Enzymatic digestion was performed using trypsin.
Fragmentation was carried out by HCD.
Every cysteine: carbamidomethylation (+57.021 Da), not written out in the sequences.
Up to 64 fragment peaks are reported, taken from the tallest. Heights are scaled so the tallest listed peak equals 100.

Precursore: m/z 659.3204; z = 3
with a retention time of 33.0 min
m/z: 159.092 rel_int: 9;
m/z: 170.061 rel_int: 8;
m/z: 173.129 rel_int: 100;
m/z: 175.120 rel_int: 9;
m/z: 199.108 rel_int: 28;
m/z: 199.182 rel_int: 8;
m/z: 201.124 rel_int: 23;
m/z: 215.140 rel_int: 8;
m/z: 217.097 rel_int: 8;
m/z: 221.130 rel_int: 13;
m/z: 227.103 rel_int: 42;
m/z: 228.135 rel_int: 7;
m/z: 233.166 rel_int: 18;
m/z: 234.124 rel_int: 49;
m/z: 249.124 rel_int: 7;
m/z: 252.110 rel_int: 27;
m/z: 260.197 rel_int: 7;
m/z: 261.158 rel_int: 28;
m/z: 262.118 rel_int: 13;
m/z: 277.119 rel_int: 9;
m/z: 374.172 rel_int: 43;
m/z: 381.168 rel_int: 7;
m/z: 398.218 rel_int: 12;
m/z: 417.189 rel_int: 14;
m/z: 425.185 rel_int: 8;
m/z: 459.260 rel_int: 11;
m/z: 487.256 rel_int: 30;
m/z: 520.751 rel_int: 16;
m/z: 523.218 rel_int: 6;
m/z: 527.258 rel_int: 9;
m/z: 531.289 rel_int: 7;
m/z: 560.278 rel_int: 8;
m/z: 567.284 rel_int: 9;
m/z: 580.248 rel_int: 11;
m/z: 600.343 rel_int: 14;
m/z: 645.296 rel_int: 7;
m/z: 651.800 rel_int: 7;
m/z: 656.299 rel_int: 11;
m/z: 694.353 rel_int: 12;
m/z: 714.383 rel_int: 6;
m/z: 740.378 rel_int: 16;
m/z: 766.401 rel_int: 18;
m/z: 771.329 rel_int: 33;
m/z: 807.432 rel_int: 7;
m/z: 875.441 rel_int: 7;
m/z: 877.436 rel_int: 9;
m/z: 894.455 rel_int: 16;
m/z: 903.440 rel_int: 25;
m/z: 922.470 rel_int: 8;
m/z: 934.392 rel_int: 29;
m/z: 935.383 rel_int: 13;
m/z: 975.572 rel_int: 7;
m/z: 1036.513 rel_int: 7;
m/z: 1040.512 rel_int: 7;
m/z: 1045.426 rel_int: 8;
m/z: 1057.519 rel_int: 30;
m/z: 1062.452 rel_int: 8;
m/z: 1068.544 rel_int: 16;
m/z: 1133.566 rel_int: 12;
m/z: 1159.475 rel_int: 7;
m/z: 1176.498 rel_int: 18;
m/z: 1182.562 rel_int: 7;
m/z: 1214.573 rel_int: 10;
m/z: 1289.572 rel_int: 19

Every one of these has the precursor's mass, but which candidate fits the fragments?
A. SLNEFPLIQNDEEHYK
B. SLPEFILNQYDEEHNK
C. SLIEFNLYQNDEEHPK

Option B.

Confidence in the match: 99%
Labelled peaks: [(261.158, "y2"), (398.218, "y3"), (527.258, "y4"), (656.299, "y5"), (771.329, "y6"), (934.392, "y7"), (1062.452, "y8"), (1176.498, "y9"), (1289.572, "y10"), (645.296, "y10^2"), (201.124, "b2"), (1045.426, "y8-NH3"), (523.218, "y8-NH3^2"), (1159.475, "y9-NH3"), (173.129, "a2"), (374.172, "internal-PEF"), (487.256, "internal-LPEF"), (600.343, "internal-PEFIL"), (714.383, "internal-PEFILN")]